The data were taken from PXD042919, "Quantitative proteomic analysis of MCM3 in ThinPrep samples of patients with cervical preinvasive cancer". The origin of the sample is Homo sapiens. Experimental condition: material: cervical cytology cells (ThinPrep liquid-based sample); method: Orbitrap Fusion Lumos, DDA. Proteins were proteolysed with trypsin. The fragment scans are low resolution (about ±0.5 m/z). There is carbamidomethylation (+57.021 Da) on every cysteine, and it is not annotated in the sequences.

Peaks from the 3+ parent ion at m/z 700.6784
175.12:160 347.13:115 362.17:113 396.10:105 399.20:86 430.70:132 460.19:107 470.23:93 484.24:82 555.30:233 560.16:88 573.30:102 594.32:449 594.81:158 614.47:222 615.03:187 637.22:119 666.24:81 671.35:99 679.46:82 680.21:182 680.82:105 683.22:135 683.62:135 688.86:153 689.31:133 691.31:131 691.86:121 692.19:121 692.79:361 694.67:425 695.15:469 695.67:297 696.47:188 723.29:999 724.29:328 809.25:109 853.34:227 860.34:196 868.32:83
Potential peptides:
* EEHSSKLQTSLHPAHQDR (probable)
Modified residues: none; Error: -0.5 ppm; Intensity explained: 49%; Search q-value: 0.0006
Matched peaks: 175.12 -> y1, 362.17 -> y6^2, 396.10 -> b3, 430.70 -> y7^2 or y11^3, 460.19 -> b12^3, 470.23 -> b8^2, 555.30 -> y4, 680.21 -> b6-H2O or b12-H2O^2, 689.31 -> b12^2, 692.79 -> y12-H2O^2, 694.67 -> precursor-H2O^3, 723.29 -> y6, 724.29 -> y6+i, 853.34 -> y15^2, 860.34 -> y7